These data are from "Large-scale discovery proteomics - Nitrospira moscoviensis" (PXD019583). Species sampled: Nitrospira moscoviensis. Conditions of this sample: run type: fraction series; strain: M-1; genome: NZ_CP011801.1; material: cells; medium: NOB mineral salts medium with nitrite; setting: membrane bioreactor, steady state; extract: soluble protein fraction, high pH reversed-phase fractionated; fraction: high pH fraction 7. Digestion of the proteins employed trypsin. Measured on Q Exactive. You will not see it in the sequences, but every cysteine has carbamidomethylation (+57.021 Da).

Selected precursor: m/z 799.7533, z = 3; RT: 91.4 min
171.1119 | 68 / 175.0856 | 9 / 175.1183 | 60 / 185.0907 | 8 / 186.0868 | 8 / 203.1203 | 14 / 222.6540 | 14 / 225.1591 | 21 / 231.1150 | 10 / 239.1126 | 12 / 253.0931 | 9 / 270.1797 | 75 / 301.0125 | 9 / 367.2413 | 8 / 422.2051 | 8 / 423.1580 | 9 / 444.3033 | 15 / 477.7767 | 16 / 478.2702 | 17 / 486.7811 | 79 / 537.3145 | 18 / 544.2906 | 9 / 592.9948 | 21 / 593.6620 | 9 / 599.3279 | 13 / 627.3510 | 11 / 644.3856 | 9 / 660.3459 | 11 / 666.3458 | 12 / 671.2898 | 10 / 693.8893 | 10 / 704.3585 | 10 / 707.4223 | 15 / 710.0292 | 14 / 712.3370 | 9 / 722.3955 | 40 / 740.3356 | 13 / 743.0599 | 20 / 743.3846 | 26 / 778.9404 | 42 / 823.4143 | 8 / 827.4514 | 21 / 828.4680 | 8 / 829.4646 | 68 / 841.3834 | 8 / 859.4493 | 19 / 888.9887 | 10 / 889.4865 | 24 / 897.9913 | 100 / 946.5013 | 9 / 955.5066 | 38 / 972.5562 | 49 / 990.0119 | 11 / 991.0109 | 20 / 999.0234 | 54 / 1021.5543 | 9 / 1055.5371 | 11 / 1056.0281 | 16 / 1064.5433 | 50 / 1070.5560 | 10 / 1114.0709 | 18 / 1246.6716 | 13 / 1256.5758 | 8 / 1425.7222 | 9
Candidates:
1) GIVMSDHTLGSIVDQSIAELRR, almost certain, 99%
Mods: none | Molecular formula: C101H173N31O34S | Calculated mass: 2396.2482 Da | Cleavages seen: 14 of 21 | Protein: Putative helicase (NITMOv2_3787, A0A0K2GGT4) | Location: 254-275
Peaks accounted for:
* 175.12 = y(1)
* 444.30 = y(3)
* 222.65 = y(3)(2+)
* 644.39 = y(5)
* 972.56 = y(8)
* 486.78 = y(8)(2+)
* 544.29 = y(9)(2+)
* 693.89 = y(12)(2+)
* 722.40 = y(13)(2+)
* 778.94 = y(14)(2+)
* 829.46 = y(15)(2+)
* 897.99 = y(16)(2+)
* 955.51 = y(17)(2+)
* 999.02 = y(18)(2+)
* 1064.54 = y(19)(2+)
* 710.03 = y(19)(3+)
* 1114.07 = y(20)(2+)
* 171.11 = b(2)
* 270.18 = b(3)
* 740.34 = b(7)
* 841.38 = b(8)
* 627.35 = y(5)-17
* 477.78 = y(8)-18(2+)
* 478.27 = y(8)-17(2+)
* 1070.56 = y(9)-17
* 888.99 = y(16)-18(2+)
* 889.49 = y(16)-17(2+)
* 946.50 = y(17)-18(2+)
* 990.01 = y(18)-18(2+)
* 1055.54 = y(19)-18(2+)
* 1056.03 = y(19)-17(2+)
* 712.34 = a(7)
* 203.12 = VM-28 internal
* 231.12 = VM internal
* 239.11 = HT internal
* 253.09 = DH internal